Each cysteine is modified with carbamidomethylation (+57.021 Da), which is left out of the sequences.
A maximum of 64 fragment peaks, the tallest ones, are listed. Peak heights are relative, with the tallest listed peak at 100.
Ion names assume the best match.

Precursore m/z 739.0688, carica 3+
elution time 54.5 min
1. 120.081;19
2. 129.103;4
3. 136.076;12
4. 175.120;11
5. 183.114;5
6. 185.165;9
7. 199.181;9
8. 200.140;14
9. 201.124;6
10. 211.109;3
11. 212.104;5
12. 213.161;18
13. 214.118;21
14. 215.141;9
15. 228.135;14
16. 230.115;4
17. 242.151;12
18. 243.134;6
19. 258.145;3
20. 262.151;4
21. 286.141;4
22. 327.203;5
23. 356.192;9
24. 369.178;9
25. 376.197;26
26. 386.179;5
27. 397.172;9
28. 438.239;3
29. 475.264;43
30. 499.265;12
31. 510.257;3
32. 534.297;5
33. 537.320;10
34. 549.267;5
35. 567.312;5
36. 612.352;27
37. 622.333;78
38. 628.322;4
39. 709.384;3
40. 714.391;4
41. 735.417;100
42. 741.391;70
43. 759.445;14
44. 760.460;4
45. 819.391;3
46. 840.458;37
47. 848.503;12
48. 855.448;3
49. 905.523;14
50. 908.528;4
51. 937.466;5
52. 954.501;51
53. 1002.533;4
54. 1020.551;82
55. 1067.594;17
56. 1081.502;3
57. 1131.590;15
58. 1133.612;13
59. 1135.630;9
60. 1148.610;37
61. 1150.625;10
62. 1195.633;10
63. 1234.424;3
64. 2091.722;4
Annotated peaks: imm F = 120.08 | y1+ = 175.12 | internal-NL-CO = 200.14 | internal-VN = 214.12 | internal-LE-CO = 215.14 | internal-NL = 228.14 | internal-LQ = 242.15 | internal-LE = 243.13 | y2+ = 262.15 | internal-GDL = 286.14 | internal-VNL = 327.20 | internal-NLQ = 356.19 | y3+ = 376.20 | b4+ = 386.18 | y4+ = 475.26 | b5+ = 499.27 | b10++ = 534.30 | b6+ = 612.35 | y5+ = 622.33 | y6+ = 735.42 | b7+ = 741.39 | b8+ = 840.46 | y7+ = 848.50 | y8+ = 905.52 | b9+ = 954.50 | y9-H2O+ = 1002.53 | y9+ = 1020.55 | b10+ = 1067.59 | y10-NH3+ = 1131.59 | y10+ = 1148.61
What it could be:
- GRGDLLEVNLQN[Deamidated]GILFVNSR | almost certain
Modifications: deamidation on N12
Error: +4.0 ppm
Intensity explained: 78%
Cleavages seen: 16 of 19
Precursor neutral mass: 2214.185 Da
Order taken from the database: G1-D4

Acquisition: The sample is from Homo sapiens. Enzymatic digestion was performed using trypsin. Acquired with HCD fragmentation.